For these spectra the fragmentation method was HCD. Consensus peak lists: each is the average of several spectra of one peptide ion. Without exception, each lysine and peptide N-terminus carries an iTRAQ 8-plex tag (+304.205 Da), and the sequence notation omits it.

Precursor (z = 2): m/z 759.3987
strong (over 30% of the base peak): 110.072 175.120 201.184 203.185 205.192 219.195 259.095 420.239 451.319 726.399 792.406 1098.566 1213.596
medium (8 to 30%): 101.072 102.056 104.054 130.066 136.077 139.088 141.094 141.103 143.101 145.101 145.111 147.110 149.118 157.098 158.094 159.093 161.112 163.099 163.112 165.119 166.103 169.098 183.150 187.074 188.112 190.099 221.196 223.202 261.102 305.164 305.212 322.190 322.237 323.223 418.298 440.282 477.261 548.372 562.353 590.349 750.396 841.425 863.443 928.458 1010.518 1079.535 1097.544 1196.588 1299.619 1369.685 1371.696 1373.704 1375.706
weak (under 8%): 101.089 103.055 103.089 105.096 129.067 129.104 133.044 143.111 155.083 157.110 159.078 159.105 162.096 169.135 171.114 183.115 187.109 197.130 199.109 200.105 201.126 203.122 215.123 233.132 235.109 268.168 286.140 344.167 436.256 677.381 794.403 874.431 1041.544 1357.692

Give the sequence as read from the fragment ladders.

A neutral mass of 1516.783 Da follows from the precursor at m/z 759.3987 with charge 2+.

The y ladder begins at 19.018 (water plus a proton) and is read from the C-terminus:
y1 175.120: +156.102 = R
y2 322.190: +147.070 = F
y(n) 726.399: +404.209 = residues left unassigned
y(n) 841.425: +115.026 = D
y(n) 928.458: +87.033 = S
y(n) 1041.544: +113.086 = L/I
y(n) 1098.566: +57.022 = G
From the final y ion to the full peptide (MH+): 419.22 = D with the terminal +304.21

b fragments, read from the N-terminus, starting with one proton (1.007):
b1 420.239: +419.232 = D with the terminal +304.21
b2 477.261: +57.022 = G
b3 590.349: +113.088 = L/I
b4 677.381: +87.032 = S
b5 792.406: +115.025 = D
b6 863.443: +71.037 = A
b7 1010.518: +147.075 = F
b8 1097.544: +87.026 = S
Gap from the last b ion to MH+ - H2O: 402.24 = residues left unassigned

Between the cleavages of b 1097.544 and y 322.190, by the precursor mass: 99.06 = V

The peptide assignment is DGLSDAFSVFR, for which the calculated mass is 1516.783 Da. Caveat: nothing in these steps tells L from I.

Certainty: 0.99
Identified fragments: b1 (420.24), y1 (175.12), y10 (1098.57), y6 (726.40), b5 (792.41), y2-NH3 (305.16), tag ion (305.21), b2 (477.26), b6 (863.44), y8 (928.46), y1-NH3 (158.09), b3 (590.35), a3 (562.35), parent-H2O++ (750.40), b8-H2O (1079.54), y2 (322.19), b7 (1010.52), b8 (1097.54), y7 (841.43), y9 (1041.54), b4 (677.38), y1-H2O (157.11)